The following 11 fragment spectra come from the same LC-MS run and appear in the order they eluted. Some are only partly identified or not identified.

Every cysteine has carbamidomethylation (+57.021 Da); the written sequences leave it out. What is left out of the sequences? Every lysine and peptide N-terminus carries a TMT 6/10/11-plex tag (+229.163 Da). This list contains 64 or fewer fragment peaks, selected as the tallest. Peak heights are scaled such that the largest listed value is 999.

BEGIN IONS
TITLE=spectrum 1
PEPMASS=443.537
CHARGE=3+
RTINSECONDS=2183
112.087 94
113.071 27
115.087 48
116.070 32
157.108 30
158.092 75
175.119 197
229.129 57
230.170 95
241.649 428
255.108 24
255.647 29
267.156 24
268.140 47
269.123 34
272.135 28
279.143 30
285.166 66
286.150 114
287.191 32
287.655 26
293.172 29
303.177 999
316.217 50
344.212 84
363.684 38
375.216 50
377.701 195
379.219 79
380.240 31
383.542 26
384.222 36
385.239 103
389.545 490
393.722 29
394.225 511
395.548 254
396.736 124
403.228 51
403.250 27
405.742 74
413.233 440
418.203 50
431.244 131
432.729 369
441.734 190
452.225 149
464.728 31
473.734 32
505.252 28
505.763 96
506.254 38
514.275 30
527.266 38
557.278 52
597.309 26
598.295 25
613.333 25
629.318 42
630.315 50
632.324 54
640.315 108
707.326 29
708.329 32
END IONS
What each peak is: 175.119 (y1 +R) | 303.177 (y2 +Q) | 418.203 (y3 +D) | 287.655 (y4 2+ +R) | 287.191 (b1 +G) | 344.212 (b2 +G) | 157.108 (y1-H2O) | 158.092 (y1-NH3) | 285.166 (y2-H2O) | 286.150 (y2-NH3) | 557.278 (y4-NH3) | 279.143 (y4-NH3 2+) | 413.233 (b3-H3PO4) | 464.728 (b7-H3PO4 2+) | 316.217 (a2) | 112.087 (immonium R-NH3) | 230.170 (cleaved tag)
Candidate: GGS[+79.9663]PM[+15.9949]RDQR
Reliability: confident
Alternatives: none in contention
Modified residues: phosphorylation on S3 and oxidation on M5; Bond coverage: 6 of 8; Neutral mass: 1327.589 Da

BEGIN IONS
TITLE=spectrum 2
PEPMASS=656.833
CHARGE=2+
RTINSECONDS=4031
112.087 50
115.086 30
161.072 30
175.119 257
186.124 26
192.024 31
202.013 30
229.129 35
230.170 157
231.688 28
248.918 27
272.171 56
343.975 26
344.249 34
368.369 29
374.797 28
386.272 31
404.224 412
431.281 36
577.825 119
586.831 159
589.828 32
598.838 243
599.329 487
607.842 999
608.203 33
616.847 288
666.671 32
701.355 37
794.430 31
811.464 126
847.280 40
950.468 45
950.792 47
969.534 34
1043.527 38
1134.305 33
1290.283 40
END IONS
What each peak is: none made
Candidate: not identified
Neutral mass: 1311.651 Da

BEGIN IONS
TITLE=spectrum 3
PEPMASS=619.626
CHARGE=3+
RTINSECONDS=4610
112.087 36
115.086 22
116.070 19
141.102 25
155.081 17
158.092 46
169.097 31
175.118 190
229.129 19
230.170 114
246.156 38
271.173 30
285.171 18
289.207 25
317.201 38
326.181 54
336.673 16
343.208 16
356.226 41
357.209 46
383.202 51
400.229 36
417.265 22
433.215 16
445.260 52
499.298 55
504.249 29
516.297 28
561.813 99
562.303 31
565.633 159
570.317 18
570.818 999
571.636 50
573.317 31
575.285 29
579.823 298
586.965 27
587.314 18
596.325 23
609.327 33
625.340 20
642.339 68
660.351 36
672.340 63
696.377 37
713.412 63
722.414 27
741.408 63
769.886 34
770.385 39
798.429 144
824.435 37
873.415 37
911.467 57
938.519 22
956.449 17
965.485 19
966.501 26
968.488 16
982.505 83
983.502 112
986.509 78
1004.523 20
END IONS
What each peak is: 175.118 (y1 +R) | 433.215 (y4 +GSN) | 504.249 (y5 +A) | 575.285 (y6 +A) | 672.340 (y7 +P) | 336.673 (y7 2+) | 873.415 (y10 +GGS) | 158.092 (y1-NH3) | 956.449 (y11-CH4SO) | 285.171 (b4-H3PO4 2+) | 586.965 (precursor-H3PO4 3+) | 112.087 (immonium R-NH3) | 230.170 (cleaved tag)
Candidate: GGS[+79.9663]RGLM[+15.9949]GGSPAAGSNR
Reliability: possible
Alternatives: GGSRGLM[+15.9949]GGS[+79.9663]PAAGSNR - possible
The peaks do not settle the modification site.
Neutral mass: 1855.856 Da

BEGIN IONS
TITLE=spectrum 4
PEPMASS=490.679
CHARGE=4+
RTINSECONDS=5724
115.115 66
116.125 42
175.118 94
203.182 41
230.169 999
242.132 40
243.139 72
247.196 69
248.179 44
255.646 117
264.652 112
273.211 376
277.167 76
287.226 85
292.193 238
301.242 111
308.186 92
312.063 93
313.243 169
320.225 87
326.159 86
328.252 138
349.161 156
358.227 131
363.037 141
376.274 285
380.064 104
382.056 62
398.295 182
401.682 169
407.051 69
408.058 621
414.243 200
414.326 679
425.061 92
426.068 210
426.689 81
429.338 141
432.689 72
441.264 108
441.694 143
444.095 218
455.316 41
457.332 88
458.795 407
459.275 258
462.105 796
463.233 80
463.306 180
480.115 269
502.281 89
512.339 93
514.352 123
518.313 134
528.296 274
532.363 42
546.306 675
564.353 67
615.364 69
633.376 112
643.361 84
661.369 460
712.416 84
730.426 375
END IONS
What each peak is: none made
Candidate: no confident match
Neutral mass: 1958.687 Da

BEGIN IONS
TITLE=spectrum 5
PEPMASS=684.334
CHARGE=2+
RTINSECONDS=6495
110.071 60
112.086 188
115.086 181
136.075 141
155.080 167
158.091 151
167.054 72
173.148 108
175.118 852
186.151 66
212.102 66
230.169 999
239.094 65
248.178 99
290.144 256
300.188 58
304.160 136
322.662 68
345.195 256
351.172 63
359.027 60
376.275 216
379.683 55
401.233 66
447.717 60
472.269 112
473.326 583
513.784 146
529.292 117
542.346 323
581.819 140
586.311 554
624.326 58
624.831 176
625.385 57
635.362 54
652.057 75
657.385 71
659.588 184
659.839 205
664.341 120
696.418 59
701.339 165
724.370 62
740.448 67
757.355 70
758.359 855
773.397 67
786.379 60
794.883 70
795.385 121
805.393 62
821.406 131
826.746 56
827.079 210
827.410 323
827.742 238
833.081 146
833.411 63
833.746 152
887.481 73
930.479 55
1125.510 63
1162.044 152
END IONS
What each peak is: 175.118 (y1 +R) | 401.233 (b3 +GGG) | 472.269 (b4 +A) | 529.292 (b5 +G) | 586.311 (b6 +G) | 158.091 (y1-NH3) | 112.086 (immonium R-NH3) | 230.169 (cleaved tag)
Candidate: GGGAGGS[+79.9663]GGIAAAR
Reliability: likely
Alternatives: none in contention
Neutral mass: 1366.653 Da

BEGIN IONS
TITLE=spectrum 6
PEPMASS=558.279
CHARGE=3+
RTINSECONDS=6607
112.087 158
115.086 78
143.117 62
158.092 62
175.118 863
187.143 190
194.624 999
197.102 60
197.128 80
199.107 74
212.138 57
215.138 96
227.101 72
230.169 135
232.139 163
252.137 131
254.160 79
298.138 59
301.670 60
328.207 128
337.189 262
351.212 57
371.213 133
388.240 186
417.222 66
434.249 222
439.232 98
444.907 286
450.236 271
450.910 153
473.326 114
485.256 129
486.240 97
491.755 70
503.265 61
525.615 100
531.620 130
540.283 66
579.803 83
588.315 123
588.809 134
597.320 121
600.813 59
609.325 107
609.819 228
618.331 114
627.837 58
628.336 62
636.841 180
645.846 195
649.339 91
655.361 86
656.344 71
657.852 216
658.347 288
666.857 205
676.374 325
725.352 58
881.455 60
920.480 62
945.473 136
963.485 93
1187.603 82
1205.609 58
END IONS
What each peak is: none made
Candidate: no confident match
Neutral mass: 1671.815 Da

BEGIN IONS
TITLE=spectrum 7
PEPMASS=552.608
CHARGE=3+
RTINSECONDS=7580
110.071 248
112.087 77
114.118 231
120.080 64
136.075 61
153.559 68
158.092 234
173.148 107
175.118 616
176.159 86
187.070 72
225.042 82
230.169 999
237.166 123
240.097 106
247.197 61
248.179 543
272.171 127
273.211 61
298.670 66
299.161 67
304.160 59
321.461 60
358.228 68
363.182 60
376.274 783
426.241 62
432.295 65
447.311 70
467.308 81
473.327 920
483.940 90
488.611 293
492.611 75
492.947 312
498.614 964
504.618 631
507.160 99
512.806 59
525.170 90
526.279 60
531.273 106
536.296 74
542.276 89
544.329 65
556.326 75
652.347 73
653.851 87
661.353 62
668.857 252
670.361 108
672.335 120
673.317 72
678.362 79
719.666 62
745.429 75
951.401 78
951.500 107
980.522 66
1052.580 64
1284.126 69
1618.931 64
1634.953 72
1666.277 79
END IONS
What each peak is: none made
Candidate: no reliable match
Neutral mass: 1654.802 Da

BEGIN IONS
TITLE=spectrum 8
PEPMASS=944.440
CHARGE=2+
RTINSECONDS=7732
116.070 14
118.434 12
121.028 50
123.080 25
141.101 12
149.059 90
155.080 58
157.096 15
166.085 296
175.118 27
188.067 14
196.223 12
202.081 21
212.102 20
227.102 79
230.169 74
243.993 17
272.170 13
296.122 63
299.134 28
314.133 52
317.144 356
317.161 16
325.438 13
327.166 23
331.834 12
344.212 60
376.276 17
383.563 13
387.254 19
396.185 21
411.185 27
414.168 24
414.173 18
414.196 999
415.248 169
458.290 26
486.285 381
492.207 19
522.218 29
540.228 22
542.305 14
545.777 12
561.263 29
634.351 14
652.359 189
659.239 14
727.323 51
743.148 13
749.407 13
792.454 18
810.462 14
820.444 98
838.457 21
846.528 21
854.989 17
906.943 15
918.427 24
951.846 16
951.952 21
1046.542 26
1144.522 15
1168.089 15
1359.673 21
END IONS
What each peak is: none made
Candidate: unassigned
Neutral mass: 1886.865 Da

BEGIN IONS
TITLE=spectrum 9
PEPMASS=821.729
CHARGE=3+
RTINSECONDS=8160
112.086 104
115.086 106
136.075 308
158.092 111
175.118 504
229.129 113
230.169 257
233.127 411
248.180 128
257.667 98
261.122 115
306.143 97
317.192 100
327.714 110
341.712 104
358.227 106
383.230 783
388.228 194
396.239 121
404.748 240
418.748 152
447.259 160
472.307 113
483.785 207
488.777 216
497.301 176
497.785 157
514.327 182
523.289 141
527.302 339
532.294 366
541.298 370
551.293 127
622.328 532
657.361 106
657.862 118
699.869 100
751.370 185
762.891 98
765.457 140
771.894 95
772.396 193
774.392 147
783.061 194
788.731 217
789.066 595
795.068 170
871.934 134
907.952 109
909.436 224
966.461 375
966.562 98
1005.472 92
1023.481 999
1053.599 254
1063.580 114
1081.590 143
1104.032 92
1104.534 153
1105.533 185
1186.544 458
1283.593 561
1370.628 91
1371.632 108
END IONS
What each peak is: 175.118 (y1 +R) | 317.192 (y3 +AA) | 388.228 (y4 +A) | 551.293 (y5 +Y) | 622.328 (y6 +A) | 751.370 (y7 +E) | 909.436 (y9 +SA) | 966.461 (y10 +G) | 1023.481 (y11 +G) | 1186.544 (y12 +Y) | 1283.593 (y13 +P) | 1370.628 (y14 +S) | 358.227 (b1 +Q) | 514.327 (b2 +R) | 257.667 (b2 2+) | 341.712 (b4 2+ +PA) | 158.092 (y1-NH3) | 229.129 (y2-NH3) | 1005.472 (y11-H2O) | 497.301 (b2-NH3) | 765.457 (b5-H3PO4) | 383.230 (b5-H3PO4 2+) | 418.748 (b6-H3PO4 2+) | 447.259 (b7-H3PO4 2+) | 497.785 (b8-H3PO4 2+) | 1081.590 (b9-H3PO4) | 541.298 (b9-H3PO4 2+) | 699.869 (b12-H3PO4 2+) | 771.894 (b14-H3PO4 2+) | 871.934 (b16-H3PO4 2+) | 788.731 (precursor-H3PO4 3+) | 233.127 (int(PY-CO)) | 261.122 (int(PY)) | 306.143 (int(AYA)) | 112.086 (immonium R-NH3) | 136.075 (immonium Y) | 230.169 (cleaved tag) | 772.396 (b14-H3PO4 2+ 13C) | 789.066 (precursor-H3PO4 3+ 13C) | 1371.632 (y14 13C)
Candidate: QRPAT[+79.9663]AGTSPYGGSAEAYAAAR with an M+1 precursor
Reliability: probable
Alternatives: none in contention
Modified residues: phosphorylation on T5; Bond coverage: 15 of 21; Neutral mass: 2462.165 Da (M+1 peak)

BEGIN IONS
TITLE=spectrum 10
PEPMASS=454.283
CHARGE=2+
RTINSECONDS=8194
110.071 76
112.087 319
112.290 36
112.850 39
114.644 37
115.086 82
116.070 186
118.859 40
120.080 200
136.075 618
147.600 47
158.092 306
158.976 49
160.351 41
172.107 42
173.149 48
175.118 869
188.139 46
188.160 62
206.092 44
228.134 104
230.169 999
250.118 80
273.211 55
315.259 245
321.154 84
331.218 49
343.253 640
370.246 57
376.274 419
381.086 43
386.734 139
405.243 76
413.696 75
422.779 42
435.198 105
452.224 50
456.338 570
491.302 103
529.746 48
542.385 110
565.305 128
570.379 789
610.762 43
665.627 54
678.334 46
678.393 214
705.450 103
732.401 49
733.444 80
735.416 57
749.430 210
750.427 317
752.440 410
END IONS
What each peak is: none made
Candidate: not identified
Neutral mass: 906.551 Da

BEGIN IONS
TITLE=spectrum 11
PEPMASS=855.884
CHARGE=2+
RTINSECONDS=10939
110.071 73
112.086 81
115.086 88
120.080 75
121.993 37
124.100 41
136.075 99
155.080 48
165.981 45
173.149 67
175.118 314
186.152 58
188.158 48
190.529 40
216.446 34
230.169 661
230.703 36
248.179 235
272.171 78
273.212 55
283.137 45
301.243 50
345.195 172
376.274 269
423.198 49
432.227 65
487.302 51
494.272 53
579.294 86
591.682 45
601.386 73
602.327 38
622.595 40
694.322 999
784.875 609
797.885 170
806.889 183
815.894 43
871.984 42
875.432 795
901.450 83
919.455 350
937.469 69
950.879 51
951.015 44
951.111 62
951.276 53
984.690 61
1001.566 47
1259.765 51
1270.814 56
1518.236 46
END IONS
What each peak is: 175.118 (y1 +R) | 494.272 (y4 +FAT) | 345.195 (b1 +D) | 432.227 (b2 +S) | 579.294 (b3 +F) | 694.322 (b4 +D) | 919.455 (y9-H3PO4) | 806.889 (precursor-H3PO4 2+) | 112.086 (immonium R-NH3) | 120.080 (immonium F) | 230.169 (cleaved tag)
Candidate: DSFDPAS[+79.9663]TSFATR
Reliability: unlikely
Alternatives: DSFDPASTS[+79.9663]FATR - unlikely; DSFDPAST[+79.9663]SFATR - unlikely
The peaks do not settle the modification site.
Neutral mass: 1709.753 Da

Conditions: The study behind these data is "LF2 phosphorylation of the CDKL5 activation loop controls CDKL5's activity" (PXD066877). Taxon: Chlamydomonas reinhardtii. Experimental condition: method: TMT 6-plex, Q Exactive Plus. Proteins were proteolysed with trypsin. The method of fragmentation was HCD.